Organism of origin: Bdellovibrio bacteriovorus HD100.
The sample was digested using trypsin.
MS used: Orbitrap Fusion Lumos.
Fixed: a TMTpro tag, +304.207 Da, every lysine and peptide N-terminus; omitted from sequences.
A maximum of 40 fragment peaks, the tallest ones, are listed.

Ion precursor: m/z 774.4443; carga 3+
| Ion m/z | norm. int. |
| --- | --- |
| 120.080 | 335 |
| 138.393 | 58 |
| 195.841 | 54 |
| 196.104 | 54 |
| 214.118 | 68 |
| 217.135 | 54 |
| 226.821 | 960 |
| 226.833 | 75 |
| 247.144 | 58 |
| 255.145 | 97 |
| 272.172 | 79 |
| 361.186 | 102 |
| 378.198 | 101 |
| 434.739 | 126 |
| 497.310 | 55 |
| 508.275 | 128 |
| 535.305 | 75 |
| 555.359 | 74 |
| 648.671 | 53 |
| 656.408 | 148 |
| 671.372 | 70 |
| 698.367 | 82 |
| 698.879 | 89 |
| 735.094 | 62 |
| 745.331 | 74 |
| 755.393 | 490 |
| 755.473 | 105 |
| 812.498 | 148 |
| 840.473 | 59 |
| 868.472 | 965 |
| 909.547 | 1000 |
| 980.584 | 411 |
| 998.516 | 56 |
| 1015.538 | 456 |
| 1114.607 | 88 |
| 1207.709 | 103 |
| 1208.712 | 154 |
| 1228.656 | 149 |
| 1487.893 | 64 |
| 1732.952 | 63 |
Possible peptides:
1. ETYGLFVNIAPGVTGLLPR, firm
PTMs: only the fixed ones | Molecular formula: C102[13C]7H174N24[15N]2O29 | Mass error: -0.2 ppm | Bond coverage: 14 of 18 | Protein match: 30S ribosomal protein S1 (B9G79_12765, A0A1Z3NA98) | Species: Bdellovibrio bacteriovorus | Observed mass: 2320.311 Da
Peak assignments: y9 909.55, b5 868.47, b4 755.39, b6 1015.54, y10 980.58, imm(F) 120.08, y12 M+1 1208.71, b8 1228.66, y6 656.41, y8 812.50, y7 755.47, y12 1207.71, int FVN 361.19, y2-NH3 255.15, b7 1114.61, b3 698.37, y2 272.17, b2 535.31, y5 555.36, int VN 214.12, a5 840.47, int FV 247.14